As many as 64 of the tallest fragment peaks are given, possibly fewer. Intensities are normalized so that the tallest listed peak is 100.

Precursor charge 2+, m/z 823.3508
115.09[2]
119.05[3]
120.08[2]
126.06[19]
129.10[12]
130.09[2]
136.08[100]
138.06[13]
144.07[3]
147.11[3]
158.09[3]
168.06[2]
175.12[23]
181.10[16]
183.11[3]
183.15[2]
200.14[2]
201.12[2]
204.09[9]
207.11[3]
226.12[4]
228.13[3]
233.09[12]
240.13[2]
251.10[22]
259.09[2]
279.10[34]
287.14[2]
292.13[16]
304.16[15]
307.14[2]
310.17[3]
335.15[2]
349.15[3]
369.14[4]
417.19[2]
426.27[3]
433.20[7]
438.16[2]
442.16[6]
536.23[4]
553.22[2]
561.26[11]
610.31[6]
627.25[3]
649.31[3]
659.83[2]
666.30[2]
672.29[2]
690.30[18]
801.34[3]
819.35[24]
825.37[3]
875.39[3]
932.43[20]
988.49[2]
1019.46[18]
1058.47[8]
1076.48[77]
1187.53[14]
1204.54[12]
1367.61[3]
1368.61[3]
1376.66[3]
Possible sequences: {"YDYQGSLEEQEER": "99%"}
Mods: none
Chemical formula: C69H100N18O29
Mass error: -2.0 ppm
Bonds covered: 11 of 12
Protein's organism: Homo sapiens
Neutral mass: 1644.687 Da
Peak annotations:
115.09[2] = unknown
119.05[3] = unknown
120.08[2] = unknown
126.06[19] = unknown
129.10[12] = unknown
130.09[2] = unknown
136.08[100] = Imm-Y
138.06[13] = unknown
144.07[3] = unknown
147.11[3] = unknown
158.09[3] = y1-NH3
168.06[2] = unknown
175.12[23] = y1
181.10[16] = unknown
183.11[3] = int SL-H2O
183.15[2] = unknown
200.14[2] = unknown
201.12[2] = int SL
204.09[9] = unknown
207.11[3] = unknown
226.12[4] = unknown
228.13[3] = unknown
233.09[12] = unknown
240.13[2] = unknown
251.10[22] = a2
259.09[2] = int EE
279.10[34] = b2
287.14[2] = y2-NH3
292.13[16] = int YQ
304.16[15] = y2
307.14[2] = unknown
310.17[3] = unknown
335.15[2] = unknown
349.15[3] = int YQG
369.14[4] = unknown
417.19[2] = unknown
426.27[3] = unknown
433.20[7] = y3
438.16[2] = unknown
442.16[6] = b3
536.23[4] = unknown
553.22[2] = unknown
561.26[11] = y4
610.31[6] = unknown
627.25[3] = b5
649.31[3] = unknown
659.83[2] = unknown
666.30[2] = unknown
672.29[2] = y5-H2O
690.30[18] = y5
801.34[3] = y6-H2O
819.35[24] = y6
825.37[3] = unknown
875.39[3] = unknown
932.43[20] = y7
988.49[2] = unknown
1019.46[18] = y8
1058.47[8] = y9-H2O
1076.48[77] = y9
1187.53[14] = unknown
1204.54[12] = y10
1367.61[3] = y11
1368.61[3] = y11 13C
1376.66[3] = unknown

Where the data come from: The material is from Homo sapiens. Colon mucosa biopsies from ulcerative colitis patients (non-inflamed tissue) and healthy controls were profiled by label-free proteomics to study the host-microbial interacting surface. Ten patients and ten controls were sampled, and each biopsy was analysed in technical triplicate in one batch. Sample conditions: material: colon mucosa biopsy (sigmoid); clinical group: ulcerative colitis (non-inflamed tissue); method: nanoLC C18, Q Exactive Plus, positive DDA, label-free. Peptide fragmentation: HCD.